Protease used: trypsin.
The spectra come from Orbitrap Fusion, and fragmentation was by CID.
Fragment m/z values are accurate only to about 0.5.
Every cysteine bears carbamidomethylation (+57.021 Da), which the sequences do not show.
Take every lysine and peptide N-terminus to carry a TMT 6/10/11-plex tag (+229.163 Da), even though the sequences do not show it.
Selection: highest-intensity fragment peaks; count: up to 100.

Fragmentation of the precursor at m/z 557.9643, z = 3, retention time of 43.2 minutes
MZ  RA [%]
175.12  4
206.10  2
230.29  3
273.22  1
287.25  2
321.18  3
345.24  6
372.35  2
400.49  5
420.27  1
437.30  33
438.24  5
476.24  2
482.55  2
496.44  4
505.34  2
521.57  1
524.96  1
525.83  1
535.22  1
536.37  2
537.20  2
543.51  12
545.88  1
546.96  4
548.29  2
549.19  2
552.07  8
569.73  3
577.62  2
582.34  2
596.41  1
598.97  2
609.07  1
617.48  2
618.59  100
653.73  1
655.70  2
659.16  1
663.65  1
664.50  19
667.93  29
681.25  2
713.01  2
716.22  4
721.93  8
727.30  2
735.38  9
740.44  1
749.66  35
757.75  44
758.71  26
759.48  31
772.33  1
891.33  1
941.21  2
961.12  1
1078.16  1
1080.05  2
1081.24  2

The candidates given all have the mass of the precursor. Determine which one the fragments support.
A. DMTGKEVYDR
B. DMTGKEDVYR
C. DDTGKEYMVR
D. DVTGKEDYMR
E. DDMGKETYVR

Option B: DMTGKEDVYR. b and y ions matched in the spectrum: 11 for A, 14 for B, 5 for C, 5 for D and 7 for E.

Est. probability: 99%
What each peak is: y1 175.12 | y3 437.30 | y7++ 548.29 | y8++ 598.97 | y9++ 664.50 | b1 345.24 | b2 476.24 | b5++ 496.44 | b7++ 618.59 | b8++ 667.93 | b9++ 749.66 | y2-NH3 321.18 | y3 iso1 438.24